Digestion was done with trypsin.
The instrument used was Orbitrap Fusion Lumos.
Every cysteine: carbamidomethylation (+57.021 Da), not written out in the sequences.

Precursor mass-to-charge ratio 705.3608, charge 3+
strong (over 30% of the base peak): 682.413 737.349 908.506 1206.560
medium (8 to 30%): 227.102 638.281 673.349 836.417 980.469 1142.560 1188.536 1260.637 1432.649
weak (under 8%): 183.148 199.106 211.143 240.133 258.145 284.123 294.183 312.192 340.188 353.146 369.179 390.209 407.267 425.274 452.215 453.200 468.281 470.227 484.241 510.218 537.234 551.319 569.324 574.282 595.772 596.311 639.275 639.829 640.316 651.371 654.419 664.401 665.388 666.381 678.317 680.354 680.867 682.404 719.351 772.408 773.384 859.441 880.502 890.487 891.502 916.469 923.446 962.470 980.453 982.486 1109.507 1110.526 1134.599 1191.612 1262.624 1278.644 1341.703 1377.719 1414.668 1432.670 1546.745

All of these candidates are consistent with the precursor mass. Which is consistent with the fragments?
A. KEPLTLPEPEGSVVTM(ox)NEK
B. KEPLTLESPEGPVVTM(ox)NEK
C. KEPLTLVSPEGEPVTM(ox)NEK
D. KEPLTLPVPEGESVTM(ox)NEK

KEPLTLPEPEGSVVTM(ox)NEK, option A.

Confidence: 0.99
Peak annotations: 183.148 = PL-CO internal; 199.106 = EP-CO internal; 211.143 = PL internal; 227.102 = EP internal; 240.133 = b2-H2O; 258.145 = b2; 284.123 = PEG internal; 312.192 = PLT internal; 340.188 = EPL internal; 369.179 = y6^2; 425.274 = PLTL internal; 468.281 = b4; 470.227 = PEGSV internal; 510.218 = PEPEG internal; 537.234 = y4; 551.319 = b5-H2O; 569.324 = b5; 574.282 = y5-CH4SO; 596.311 = b11^2; 638.281 = y5; 639.829 = b12^2; 651.371 = PLTLPE internal; 654.419 = a6; 664.401 = b6-H2O; 665.388 = b6-NH3; 673.349 = y6-CH4SO; 680.354 = b13-H2O^2; 682.413 = b6; 737.349 = y6; 773.384 = y14^2; 836.417 = y7; 890.487 = b8-H2O; 908.506 = b8; 916.469 = y9-CH4SO; 923.446 = y8; 962.470 = y9-H2O; 980.469 = y9; 1109.507 = y10; 1134.599 = b10; 1142.560 = y11-CH4SO; 1188.536 = y11-H2O; 1191.612 = b11; 1206.560 = y11; 1260.637 = b12-H2O; 1278.644 = b12; 1377.719 = b13; 1414.668 = y13-H2O; 1432.670 = y13